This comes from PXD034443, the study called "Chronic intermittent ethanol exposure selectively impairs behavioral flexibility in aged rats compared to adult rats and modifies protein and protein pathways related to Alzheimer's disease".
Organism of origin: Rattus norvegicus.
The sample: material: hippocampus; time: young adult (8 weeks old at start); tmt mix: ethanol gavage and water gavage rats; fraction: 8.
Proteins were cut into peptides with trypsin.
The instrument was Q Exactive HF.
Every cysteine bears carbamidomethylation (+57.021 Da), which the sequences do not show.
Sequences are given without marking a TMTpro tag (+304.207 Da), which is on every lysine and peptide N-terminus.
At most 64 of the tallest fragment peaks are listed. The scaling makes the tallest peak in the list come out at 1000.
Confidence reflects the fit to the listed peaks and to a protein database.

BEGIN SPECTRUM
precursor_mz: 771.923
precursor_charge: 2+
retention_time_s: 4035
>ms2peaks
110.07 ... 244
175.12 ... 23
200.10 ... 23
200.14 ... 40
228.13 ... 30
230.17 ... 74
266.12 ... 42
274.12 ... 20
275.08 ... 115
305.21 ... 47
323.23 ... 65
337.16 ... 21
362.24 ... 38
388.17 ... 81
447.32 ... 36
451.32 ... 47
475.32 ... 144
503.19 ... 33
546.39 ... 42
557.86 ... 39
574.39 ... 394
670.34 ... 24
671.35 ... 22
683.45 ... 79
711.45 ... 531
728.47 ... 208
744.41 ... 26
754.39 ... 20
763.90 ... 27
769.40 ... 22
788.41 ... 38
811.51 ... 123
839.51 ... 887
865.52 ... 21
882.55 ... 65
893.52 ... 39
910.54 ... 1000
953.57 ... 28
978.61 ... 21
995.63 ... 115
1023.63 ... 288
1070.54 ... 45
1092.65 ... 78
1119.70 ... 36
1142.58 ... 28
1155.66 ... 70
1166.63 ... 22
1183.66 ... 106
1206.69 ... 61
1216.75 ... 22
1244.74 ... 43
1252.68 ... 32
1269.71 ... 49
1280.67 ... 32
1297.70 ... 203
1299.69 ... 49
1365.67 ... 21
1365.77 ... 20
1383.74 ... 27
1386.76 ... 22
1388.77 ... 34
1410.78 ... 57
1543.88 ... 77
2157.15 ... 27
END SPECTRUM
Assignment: GLVHQAICNLN
ID confidence: secure
Modified residues: only the fixed ones
Elemental formula: C60[13C]7H112N18[15N]2O19S
Calculated mass: 1541.8309 Da
Share of listed intensity explained: 78%
Cleavage: one end was not made by the enzyme
Order taken from the database: none
What each peak is: 362.24 (b1) | 475.32 (b2) | 574.39 (b3) | 711.45 (b4) | 839.51 (b5) | 910.54 (b6) | 1023.63 (b7) | 1183.66 (b8) | 1297.70 (b9) | 1410.78 (b10) | 228.13 (y2-H2O) | 503.19 (y4-NH3) | 893.52 (b6-NH3) | 1166.63 (b8-NH3) | 1280.67 (b9-NH3) | 447.32 (a2) | 546.39 (a3) | 683.45 (a4) | 811.51 (a5) | 882.55 (a6) | 995.63 (a7) | 1155.66 (a8) | 1269.71 (a9) | 200.10 (internal QA) | 266.12 (internal HQ) | 274.12 (internal IC) | 275.08 (internal CN) | 337.16 (internal HQA) | 388.17 (internal ICN) | 110.07 (imm H) | 305.21 (cleaved tag)